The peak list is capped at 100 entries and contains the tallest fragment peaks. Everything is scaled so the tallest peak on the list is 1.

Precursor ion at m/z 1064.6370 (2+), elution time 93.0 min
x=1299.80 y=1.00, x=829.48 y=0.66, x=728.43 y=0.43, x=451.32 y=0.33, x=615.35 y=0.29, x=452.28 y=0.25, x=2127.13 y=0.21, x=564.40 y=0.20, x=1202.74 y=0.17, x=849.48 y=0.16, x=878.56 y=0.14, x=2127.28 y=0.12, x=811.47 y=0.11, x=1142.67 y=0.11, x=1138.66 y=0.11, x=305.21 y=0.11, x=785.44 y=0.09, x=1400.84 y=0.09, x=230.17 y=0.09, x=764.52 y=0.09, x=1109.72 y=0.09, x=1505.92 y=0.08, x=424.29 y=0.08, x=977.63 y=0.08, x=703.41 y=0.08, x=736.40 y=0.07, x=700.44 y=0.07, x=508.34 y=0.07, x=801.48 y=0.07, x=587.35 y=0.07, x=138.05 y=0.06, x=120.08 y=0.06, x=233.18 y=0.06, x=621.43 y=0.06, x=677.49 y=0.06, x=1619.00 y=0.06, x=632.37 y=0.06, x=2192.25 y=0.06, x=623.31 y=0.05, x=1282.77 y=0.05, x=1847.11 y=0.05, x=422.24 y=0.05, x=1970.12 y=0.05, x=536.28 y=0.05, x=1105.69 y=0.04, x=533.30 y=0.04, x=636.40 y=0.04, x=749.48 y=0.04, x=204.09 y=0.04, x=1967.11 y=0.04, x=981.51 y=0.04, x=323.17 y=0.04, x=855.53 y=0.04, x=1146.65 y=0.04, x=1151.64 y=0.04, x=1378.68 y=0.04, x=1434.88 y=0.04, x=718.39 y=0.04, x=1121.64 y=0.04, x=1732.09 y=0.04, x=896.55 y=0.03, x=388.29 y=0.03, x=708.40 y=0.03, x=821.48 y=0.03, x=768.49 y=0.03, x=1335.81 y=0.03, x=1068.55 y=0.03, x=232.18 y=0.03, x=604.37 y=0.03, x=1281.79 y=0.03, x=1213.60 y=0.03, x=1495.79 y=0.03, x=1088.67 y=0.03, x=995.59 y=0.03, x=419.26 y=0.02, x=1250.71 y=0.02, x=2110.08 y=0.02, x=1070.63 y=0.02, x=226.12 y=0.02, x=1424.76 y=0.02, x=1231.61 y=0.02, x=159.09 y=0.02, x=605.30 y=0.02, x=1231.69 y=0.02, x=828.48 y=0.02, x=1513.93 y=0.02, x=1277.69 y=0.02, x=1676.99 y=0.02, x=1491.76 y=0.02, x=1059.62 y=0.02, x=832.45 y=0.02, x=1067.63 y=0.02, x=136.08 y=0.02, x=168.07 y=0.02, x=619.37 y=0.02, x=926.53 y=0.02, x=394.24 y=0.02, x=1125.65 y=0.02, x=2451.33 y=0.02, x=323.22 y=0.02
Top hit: [TMTpro]-FYLTPPQVNSILK[TMTpro]
How sure: 0.99
PTMs: a TMTpro tag on the N-terminus and a TMTpro tag on K13
Elemental formula: C89[13C]14H164N18[15N]4O25
Calculated mass: 2127.2589 Da
Cleavages seen: 12 of 12
Source protein: [Pyruvate dehydrogenase [acetyl-transferring]]-phosphatase 1, mitochondrial (Pdp1, O88483)
Residues: 78-90
Peak assignments: 451.32 = y1, 564.40 = y2, 677.49 = y3, 764.52 = y4, 878.56 = y5, 977.63 = y6, 1105.69 = y7, 1202.74 = y8, 1299.80 = y9, 1400.84 = y10, 1513.93 = y11, 1676.99 = y12, 452.28 = b1, 615.35 = b2, 728.43 = b3, 829.48 = b4, 926.53 = b5, 1151.64 = b7, 1250.71 = b8, 1088.67 = y7-NH3, 1281.79 = y9-H2O, 1282.77 = y9-NH3, 811.47 = b4-H2O, 424.29 = a1, 587.35 = a2, 700.44 = a3, 801.48 = a4, 226.12 = int PQ, 323.17 = int PPQ, 422.24 = int PPQV, 536.28 = int PPQVN, 623.31 = int PPQVNS, 120.08 = immonium F, 136.08 = immonium Y, 305.21 = tag ion

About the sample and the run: The sample was obtained from Rattus norvegicus. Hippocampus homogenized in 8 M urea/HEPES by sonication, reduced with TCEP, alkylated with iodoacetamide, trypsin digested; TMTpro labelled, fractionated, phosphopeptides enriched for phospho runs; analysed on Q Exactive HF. The sample: material: hippocampus; time: aged (70 weeks old at start); tmt mix: ethanol gavage and water gavage rats; fraction: 24. Proteolysis: trypsin. What were the spectra measured on? Q Exactive HF.